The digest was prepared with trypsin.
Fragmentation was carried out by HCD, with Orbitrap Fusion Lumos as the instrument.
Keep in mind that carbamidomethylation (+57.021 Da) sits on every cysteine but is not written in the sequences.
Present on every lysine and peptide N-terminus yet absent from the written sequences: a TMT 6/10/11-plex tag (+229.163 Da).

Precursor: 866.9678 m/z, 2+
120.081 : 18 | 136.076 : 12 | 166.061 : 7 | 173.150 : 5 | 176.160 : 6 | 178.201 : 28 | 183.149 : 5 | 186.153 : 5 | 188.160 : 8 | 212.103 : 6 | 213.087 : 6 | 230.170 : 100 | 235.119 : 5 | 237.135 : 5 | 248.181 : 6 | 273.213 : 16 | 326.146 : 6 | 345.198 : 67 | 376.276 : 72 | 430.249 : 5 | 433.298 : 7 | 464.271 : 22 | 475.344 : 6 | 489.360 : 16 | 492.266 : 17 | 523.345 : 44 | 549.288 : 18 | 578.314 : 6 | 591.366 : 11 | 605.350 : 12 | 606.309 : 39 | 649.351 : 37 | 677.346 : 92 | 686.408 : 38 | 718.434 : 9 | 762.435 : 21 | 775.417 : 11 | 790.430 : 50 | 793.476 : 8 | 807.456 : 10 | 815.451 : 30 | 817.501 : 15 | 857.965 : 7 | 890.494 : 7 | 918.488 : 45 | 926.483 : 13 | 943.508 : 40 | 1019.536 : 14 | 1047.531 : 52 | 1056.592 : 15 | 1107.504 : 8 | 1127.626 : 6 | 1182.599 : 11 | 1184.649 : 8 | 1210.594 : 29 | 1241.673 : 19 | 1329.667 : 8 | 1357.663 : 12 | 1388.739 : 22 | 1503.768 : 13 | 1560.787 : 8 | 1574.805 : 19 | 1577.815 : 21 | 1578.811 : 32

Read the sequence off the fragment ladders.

The 2+ precursor at m/z 866.9678 corresponds to a neutral mass of 1731.921 Da.

Start at 19.018 (water plus a proton) and follow the y series from the C-terminus:
y1 376.276: +357.258 = K(+229.16)
y2 523.345: +147.069 = F
y3 686.408: +163.063 = Y
y4 815.451: +129.043 = E
y5 943.508: +128.057 = Q
y6 1056.592: +113.084 = L/I
y7 1127.626: +71.034 = A
y8 1184.649: +57.023 = G
y9 1241.673: +57.024 = G
y10 1388.739: +147.066 = F
From the last y ion to the whole peptide (MH+): 344.19 = D with the terminal +229.16

The b ladder begins at 1.007 (a proton) and is read from the N-terminus:
b1 345.198: +344.191 = D with the terminal +229.16
b2 492.266: +147.068 = F
b3 549.288: +57.022 = G
b4 606.309: +57.021 = G
b5 677.346: +71.037 = A
b6 790.430: +113.084 = L/I
b7 918.488: +128.058 = Q
b8 1047.531: +129.043 = E
b9 1210.594: +163.063 = Y
b10 1357.663: +147.069 = F
(MH+ - H2O) less the final b ion: 357.25 = K(+229.16)

Answer: the peptide is DFGGAIQEYFK, with calculated mass 1731.924 Da. Caveat: nothing in these steps tells L from I.

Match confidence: firm
Peak labels: 230.17 cleaved tag | 677.35 b5 | 376.28 y1 | 345.20 b1 | 1047.53 b8 | 790.43 b6 | 918.49 b7 | 523.35 y2 | 943.51 y5 | 606.31 b4 | 686.41 y3 | 649.35 a5 | 815.45 y4 | 1210.59 b9 | 1388.74 y10 | 464.27 a2 | 762.44 a6 | 1241.67 y9 | 549.29 b3 | 120.08 immonium F | 492.27 b2 | 1056.59 y6 | 1019.54 a8 | 926.48 y5-NH3 | 1357.66 b10 | 136.08 immonium Y | 1182.60 a9 | 1184.65 y8 | 1329.67 a10 | 890.49 a7 | 857.97 prec-H2O++ | 578.31 a4 | 1127.63 y7